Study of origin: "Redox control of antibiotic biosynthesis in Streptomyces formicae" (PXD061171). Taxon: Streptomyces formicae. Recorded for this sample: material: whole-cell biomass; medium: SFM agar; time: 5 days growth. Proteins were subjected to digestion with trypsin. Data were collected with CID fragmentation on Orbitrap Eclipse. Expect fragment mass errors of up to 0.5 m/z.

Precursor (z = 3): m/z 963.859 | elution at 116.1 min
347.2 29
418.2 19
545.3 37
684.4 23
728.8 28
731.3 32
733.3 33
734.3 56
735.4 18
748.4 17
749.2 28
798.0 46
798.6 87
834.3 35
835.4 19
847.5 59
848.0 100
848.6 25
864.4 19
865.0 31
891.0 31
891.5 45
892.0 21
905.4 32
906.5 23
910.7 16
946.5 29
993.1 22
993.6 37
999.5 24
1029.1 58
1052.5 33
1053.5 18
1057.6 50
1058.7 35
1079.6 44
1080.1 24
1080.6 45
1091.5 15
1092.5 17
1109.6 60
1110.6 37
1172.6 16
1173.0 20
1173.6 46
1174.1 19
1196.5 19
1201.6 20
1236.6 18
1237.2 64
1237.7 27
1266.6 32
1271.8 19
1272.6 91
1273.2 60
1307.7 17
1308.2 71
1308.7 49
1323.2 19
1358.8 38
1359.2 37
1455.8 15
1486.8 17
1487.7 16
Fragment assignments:
y3: 347.2
y4: 418.2
y7: 733.3
b4: 734.3
b4 M+1: 735.4
b11^2: 748.4
b12^2: 798.0
y8: 834.3
y8 M+1: 835.4
b13^2: 847.5
b14^2: 891.5
y9: 905.4
y9 M+1: 906.5
b15-18^2: 910.7
b16^2: 993.6
b17^2: 1029.1
y10: 1052.5
y10 M+1: 1053.5
b7: 1057.6
b7 M+1: 1058.7
b18^2: 1079.6
y11-18: 1091.5
y11-17: 1092.5
y11: 1109.6
y11 M+1: 1110.6
y12: 1196.5
b20^2: 1201.6
b21^2: 1236.6
b22^2: 1272.6
b23^2: 1307.7
Ranking: {"[TMTpro]-FNPAPLLPLVEVVSGFATDEAAATR": "90%"}
Molecular formula: C126[13C]7H210N30[15N]2O39
Intensity explained: 46%
Backbone bonds with an ion: 14 of 24
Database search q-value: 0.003
Source protein: 3-hydroxyacyl-CoA dehydrogenase PaaC (KY5_4117, A0A291QCF9)
Protein positions: 146-170
Species: Streptomyces formicae
Observed mass: 2888.555 Da
Stretches of unproven order: F1-A4, P5-L7, P8-E11, D19-E20, T24-R25